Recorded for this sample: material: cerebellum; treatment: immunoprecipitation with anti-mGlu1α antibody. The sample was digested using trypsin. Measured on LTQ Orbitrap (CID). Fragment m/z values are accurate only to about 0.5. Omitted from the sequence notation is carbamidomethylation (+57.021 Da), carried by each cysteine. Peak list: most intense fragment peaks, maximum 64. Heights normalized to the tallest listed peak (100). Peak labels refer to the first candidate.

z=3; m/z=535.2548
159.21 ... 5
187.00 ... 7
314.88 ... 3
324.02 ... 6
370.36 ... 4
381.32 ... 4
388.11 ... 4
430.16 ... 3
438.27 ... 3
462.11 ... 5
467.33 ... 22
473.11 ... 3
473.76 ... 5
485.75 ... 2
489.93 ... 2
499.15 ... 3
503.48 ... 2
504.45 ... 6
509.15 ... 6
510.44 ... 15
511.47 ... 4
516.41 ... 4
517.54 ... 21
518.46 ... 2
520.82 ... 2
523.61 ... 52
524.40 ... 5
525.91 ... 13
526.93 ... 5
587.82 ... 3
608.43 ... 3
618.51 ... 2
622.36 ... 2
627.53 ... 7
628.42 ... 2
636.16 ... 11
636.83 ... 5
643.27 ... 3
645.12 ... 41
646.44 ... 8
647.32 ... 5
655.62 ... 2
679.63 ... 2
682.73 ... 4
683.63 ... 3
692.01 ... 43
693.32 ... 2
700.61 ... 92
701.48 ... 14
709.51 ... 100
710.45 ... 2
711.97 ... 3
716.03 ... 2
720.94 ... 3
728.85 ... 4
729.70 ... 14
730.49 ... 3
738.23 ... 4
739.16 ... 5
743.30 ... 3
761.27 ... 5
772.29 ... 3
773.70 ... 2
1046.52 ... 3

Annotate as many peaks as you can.
- 517.54: y4
- 646.44: y5 +E
- 438.27: y7 2+ +ND
- 1046.52: y9 +GN
- 523.61: y9 2+
- 587.82: y10 2+ +K
- 645.12: y11 2+ +N
- 709.51: y12 2+ +E
- 187.00: b2 +GE
- 430.16: b4 +EN
- 729.70: b13 2+
- 370.36: y3-H2O
- 636.16: y11-H2O 2+
- 700.61: y12-H2O 2+
- 467.33: y12-H2O 3+
- 510.44: y13-H2O 3+
- 518.46: y4 M+1
- 647.32: y5 M+1

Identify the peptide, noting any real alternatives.
GEENKGNNDEEKLK 0.99

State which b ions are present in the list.
b2, b4 and b13.